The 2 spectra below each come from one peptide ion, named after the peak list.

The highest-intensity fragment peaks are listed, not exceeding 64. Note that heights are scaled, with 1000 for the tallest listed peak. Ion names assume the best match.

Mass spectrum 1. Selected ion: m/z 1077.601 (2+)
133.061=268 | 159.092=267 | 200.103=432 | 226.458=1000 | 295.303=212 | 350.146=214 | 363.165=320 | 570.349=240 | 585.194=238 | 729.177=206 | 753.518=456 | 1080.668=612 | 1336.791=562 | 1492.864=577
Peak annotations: y7 753.518 | y10 +PTE 1080.668 | y13 +GAQ 1336.791 | y15 +GV 1492.864 | b2 +AQ 200.103 | b3 +Y 363.165 | imm(W) 159.092
Proposed peptide: AQYWLGVGAQPTEPVLALLK, probability 90%
Molecular formula: C102H160N24O27; Monoisotopic mass: 2153.1885 Da; Backbone bonds with an ion: 6 of 19

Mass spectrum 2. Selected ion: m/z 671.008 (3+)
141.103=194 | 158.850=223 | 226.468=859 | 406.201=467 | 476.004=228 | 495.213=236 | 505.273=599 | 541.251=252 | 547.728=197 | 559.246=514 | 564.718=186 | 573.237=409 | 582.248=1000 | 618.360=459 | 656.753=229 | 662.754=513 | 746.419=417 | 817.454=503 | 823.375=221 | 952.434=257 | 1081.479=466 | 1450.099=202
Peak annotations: y4 406.201 | y5 +V 505.273 | y6 +L 618.360 | y7 +Q 746.419 | y8 +A 817.454 | b8 952.434 | b9 +E 1081.479 | b9²⁺ 541.251
Proposed peptide: VDHELTQEEIAQLVGSSR, probability 90%
Molecular formula: C84H139N25O32; Monoisotopic mass: 2010.0018 Da; Backbone bonds with an ion: 7 of 17

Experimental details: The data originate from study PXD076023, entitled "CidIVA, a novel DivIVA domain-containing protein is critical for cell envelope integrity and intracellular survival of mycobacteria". Cleaved with trypsin. How were the spectra acquired? On orbitrap, using HCD.